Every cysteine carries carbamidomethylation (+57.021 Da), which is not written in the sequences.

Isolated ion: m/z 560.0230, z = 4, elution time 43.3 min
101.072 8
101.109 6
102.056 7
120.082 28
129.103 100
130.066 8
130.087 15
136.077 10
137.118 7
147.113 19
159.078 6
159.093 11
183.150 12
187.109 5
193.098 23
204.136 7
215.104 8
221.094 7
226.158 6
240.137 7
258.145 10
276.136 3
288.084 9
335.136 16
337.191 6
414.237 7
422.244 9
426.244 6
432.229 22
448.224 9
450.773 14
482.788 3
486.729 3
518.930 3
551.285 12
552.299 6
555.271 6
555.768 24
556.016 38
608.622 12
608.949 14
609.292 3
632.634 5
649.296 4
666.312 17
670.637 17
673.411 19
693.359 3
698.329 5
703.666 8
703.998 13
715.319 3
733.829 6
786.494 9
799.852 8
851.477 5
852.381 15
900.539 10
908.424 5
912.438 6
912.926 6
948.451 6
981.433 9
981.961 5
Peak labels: Q immonium (101.07) | a1 (101.11) | E immonium (102.06) | F immonium (120.08) | y1-H2O (129.10) | y1-NH3 (130.09) | y1 (147.11) | W immonium (159.09) | y2-NH3 (258.15) | b4 (414.24) | y3 (422.24) | y4 (551.29) | y8++ (555.27) | precursor-NH3++++ (555.77) | precursor-NH3++++ isotope (556.02) | y14+++ (608.62) | y5-NH3 (649.30) | y5 (666.31) | y16+++ (670.64) | b12++ (693.36) | y17+++ (703.67) | y17+++ isotope (704.00) | y11-NH3++ (733.83) | y12++ (799.85) | y6 (852.38) | b15++ (908.42) | y14++ (912.44) | y7 (981.43) | b16++ (981.96)
Top hit: KVDAPKDQMDKEWDEFQK - very high, 99%
Monoisotopic mass: 2236.0470 Da
Mass error: +7.1 ppm
Cleavages seen: 12 of 17
Protein match: Zinc finger protein 830 (ZNF830, Q96NB3)
Measured neutral mass: 2236.063 Da
Order not fixed by the main ion series: D3-A4, P5-K6, D7-D10
Probably mixed in: GYNLLKPMGK [z=2] - y2 (204.14) | b2 (221.09) | b3 (335.14) | y4 (432.23) | b4 (448.22) | y6 (673.41) | y7 (786.49) | y8 (900.54)

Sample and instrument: Sample species: Homo sapiens. The sample: extract: whole proteome; method: triplex SILAC (light/medium/heavy), basic reversed-phase fractionation, Q Exactive; silac mix: light DMSO, medium lenalidomide 1 uM, heavy lenalidomide 10 uM; fraction: 15. For digestion, trypsin was used. For these spectra the fragmentation method was HCD.